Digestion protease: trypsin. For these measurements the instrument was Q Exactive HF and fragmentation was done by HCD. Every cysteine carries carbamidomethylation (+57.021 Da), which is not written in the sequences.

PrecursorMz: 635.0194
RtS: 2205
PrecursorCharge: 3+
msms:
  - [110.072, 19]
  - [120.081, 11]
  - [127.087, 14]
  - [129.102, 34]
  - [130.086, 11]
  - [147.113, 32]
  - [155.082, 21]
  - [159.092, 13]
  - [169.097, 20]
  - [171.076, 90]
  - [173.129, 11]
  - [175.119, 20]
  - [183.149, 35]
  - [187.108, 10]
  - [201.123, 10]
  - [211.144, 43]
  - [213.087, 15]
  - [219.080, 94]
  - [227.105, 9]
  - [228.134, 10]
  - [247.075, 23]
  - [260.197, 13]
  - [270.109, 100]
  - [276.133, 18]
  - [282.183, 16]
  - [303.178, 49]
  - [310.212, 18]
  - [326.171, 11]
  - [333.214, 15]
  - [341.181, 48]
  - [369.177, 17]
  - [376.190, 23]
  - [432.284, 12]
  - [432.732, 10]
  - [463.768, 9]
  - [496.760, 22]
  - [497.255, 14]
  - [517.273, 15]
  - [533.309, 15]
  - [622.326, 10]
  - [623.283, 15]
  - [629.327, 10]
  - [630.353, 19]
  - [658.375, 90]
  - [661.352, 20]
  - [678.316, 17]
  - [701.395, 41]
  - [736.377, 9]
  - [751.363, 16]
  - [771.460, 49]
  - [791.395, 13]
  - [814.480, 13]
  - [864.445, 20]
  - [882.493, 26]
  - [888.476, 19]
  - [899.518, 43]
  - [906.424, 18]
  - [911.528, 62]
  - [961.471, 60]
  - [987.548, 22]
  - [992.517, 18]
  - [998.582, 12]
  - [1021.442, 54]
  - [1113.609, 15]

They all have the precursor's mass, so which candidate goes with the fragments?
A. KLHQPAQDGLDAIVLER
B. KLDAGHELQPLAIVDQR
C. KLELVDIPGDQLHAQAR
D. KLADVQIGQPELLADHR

KLDAGHELQPLAIVDQR, choice B. In terms of matched b and y ions, the counts are 1 for A, 14 for B, 1 for C and 1 for D.

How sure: 99%
Annotation: immonium H at 110.072 | y1 at 175.119 | PLA internal at 282.183 | y2 at 303.178 | b7++ at 376.190 | b8++ at 432.732 | b9++ at 496.760 | y4 at 517.273 | b6 at 622.326 | y5 at 630.353 | y6 at 701.395 | b7 at 751.363 | y7 at 814.480 | b8 at 864.445 | y8 at 911.528 | b9 at 992.517